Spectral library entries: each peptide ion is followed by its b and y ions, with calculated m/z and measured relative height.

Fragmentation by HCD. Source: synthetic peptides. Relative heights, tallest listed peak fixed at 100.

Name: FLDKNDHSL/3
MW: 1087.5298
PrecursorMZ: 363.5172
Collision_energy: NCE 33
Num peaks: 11
110.071 100 Imm-H
132.102 88 y1
219.134 69 y2
261.160 10 b2
356.193 47 y3
357.182 25 y6^2+
414.696 57 y7^2+
471.220 25 y4
585.263 65 y5
713.358 40 y6
828.385 53 y7

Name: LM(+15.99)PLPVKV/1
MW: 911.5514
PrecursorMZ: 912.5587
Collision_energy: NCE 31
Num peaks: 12
246.181 34 y2
261.127 51 b2
345.250 4 y3
358.180 18 b3
442.302 100 y4
471.264 21 b4
555.386 5 y5
568.316 3 b5
652.439 56 y6
667.385 6 b6
795.480 2 b7
799.475 4 y7

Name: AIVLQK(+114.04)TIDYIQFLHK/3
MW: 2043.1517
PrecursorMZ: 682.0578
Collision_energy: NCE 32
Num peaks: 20
147.113 19 y1
185.128 100 b2
284.172 25 y2
284.197 45 b3
397.256 10 y3
474.769 8 y7^2+
532.282 10 y8^2+
544.324 24 y4
672.383 52 y5
760.417 38 y11^2+
785.467 22 y6
824.459 29 b13^2+
880.988 48 y13^2+
930.523 33 y14^2+
948.530 32 y7
949.530 21 b15^2+
1063.557 51 y8
1176.641 32 y9
1277.689 47 y10
1519.827 9 y11

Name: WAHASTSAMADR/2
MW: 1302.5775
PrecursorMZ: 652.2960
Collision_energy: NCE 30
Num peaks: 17
175.119 18 y1
258.124 2 b2
361.183 2 y3
395.183 30 b3
466.220 10 b4
492.223 3 y4
523.738 100 y10^2+
553.252 4 b5
559.256 18 y11^2+
563.261 4 y5
650.293 7 y6
751.340 12 y7
838.372 49 y8
909.409 54 y9
1046.468 11 y10
1117.505 2 y11
1129.473 2 b11

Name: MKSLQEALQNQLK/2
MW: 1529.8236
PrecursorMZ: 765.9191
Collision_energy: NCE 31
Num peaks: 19
147.113 19 y1
260.143 69 b2
260.197 23 y2
347.175 39 b3
460.259 9 b4
502.298 38 y4
588.317 14 b5
630.357 32 y5
700.399 20 y12^2+
717.360 11 b6
743.441 31 y6
788.397 11 b7
814.478 45 y7
901.481 15 b8
943.521 69 y8
1029.540 10 b9
1071.579 64 y9
1184.663 40 y10
1271.695 100 y11